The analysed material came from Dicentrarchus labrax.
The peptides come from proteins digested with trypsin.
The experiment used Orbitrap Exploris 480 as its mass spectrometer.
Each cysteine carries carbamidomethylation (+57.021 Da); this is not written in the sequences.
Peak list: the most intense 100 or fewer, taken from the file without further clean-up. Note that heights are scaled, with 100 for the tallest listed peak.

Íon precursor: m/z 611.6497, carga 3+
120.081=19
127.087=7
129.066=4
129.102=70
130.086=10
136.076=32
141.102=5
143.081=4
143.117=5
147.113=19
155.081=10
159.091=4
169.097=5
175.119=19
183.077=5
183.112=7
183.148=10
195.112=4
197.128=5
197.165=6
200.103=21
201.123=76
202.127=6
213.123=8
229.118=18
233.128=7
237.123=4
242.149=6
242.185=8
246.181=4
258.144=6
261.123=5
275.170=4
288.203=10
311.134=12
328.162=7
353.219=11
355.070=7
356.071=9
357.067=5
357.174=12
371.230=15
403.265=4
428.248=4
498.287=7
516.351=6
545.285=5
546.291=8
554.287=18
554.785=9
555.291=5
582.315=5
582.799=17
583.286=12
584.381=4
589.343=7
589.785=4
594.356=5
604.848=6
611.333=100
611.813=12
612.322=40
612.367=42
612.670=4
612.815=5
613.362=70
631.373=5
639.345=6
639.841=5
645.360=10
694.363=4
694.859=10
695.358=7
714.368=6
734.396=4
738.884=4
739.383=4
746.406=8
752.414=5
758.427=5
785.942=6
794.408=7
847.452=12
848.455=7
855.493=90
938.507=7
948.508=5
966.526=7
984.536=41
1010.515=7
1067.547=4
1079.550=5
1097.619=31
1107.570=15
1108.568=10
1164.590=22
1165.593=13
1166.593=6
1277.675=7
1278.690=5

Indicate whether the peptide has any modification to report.
None to report.

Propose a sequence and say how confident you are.
DLQAQLGPYTDDLKQK [99%]

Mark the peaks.
147.113: y1
275.170: y2
403.265: y3
516.351: y4
631.373: y5
746.406: y6
847.452: y7
1010.515: y8
1107.570: y9
554.287: y9++
1164.590: y10
582.799: y10++
1277.675: y11
639.345: y11++
738.884: y13++
229.118: b2
357.174: b3
129.102: y1-H2O
130.086: y1-NH3
258.144: y2-NH3
613.362: y5-H2O
545.285: y9-H2O++
694.363: y12-H2O++
694.859: y12-NH3++
794.408: y14-NH3++
201.123: a2
328.162: internal-QAQ
136.076: imm(Y)
202.127: a2 isotope
554.785: y9++ isotope
555.291: y9++ 2nd isotope
639.841: y11++ isotope
695.358: y12-NH3++ isotope
739.383: y13++ isotope
848.455: y7 isotope
1108.568: y9 isotope
1165.593: y10 isotope
1166.593: y10 2nd isotope

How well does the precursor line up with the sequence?
The mass error is -2.4 ppm, as the calculated m/z is 611.6511.

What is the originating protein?
Apolipoprotein A-IV (A0A8C4DD04), residues 204 to 219 (shared; other genes: 1).

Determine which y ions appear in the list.
y1, y2, y3, y4, y5, y6, y7, y8, y9, y10, y11 and y13.

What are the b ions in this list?
b2 and b3.